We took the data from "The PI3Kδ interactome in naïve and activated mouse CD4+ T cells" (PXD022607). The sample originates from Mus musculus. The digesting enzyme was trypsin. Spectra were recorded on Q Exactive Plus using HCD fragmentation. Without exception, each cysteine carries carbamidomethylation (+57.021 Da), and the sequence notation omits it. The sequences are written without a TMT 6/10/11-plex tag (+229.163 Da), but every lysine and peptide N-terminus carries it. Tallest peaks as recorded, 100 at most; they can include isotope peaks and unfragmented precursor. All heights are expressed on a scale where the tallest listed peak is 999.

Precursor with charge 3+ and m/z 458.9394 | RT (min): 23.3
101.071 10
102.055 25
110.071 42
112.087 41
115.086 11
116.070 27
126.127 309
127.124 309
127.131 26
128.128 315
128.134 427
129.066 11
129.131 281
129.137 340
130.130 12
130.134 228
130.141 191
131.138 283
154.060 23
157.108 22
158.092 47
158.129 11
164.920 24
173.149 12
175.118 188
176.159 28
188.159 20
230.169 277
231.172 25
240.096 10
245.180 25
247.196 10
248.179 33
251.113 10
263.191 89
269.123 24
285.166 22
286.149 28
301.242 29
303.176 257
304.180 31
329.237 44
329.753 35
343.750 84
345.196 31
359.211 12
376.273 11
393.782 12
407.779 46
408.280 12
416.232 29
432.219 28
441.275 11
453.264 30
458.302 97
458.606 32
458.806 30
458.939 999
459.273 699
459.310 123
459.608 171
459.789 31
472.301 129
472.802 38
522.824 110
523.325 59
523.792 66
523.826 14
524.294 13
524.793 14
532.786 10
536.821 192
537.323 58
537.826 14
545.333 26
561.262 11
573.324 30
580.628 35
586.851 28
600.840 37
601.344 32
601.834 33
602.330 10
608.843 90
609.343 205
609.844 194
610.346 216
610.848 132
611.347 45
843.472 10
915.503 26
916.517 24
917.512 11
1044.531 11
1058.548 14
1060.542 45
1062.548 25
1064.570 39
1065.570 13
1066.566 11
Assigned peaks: 175.12 [y1+]; 303.18 [y2+]; 432.22 [y3+]; 561.26 [y4+]; 523.79 [y6++]; 329.24 [b1+]; 343.75 [b2++]; 407.78 [b3++]; 472.30 [b4++]; 536.82 [b5++]; 157.11 [y1-H2O+]; 158.09 [y1-NH3+]; 285.17 [y2-H2O+]; 286.15 [y2-NH3+]; 301.24 [a1+]; 453.26 [precursor-NH3+++]; 458.94 [precursor+++]; 101.07 [imm Q]; 102.06 [imm E]; 112.09 [imm R-NH3]; 230.17 [whole tag]; 126.13 [reporter ion]; 127.12 [reporter ion]; 127.13 [reporter ion]; 128.13 [reporter ion]; 128.13 [reporter ion]; 129.13 [reporter ion]; 129.14 [reporter ion]; 130.13 [reporter ion]; 130.13 [reporter ion]; 130.14 [reporter ion]; 131.14 [reporter ion]; 231.17 [whole tag iso1]; 304.18 [y2+ iso1]; 408.28 [b3++ iso1]; 459.27 [precursor+++ iso1]; 459.61 [precursor+++ iso2]; 472.80 [b4++ iso1]; 524.29 [y6++ iso1]; 524.79 [y6++ iso2]; 537.32 [b5++ iso1]; 537.83 [b5++ iso2]
Candidates:
  VKQEEQR | 99%
Formula: C53[13C]8H105N15[15N]2O18; Precursor error: -5.0 ppm; Share of listed intensity explained: 73%; Bond coverage: 6 of 6; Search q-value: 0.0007; Source protein: Transforming acidic coiled-coil-containing protein 1 (Tacc1, Q6Y685); Residues: 692-698; Taxon: Mus musculus; Precursor neutral mass: 1373.796 Da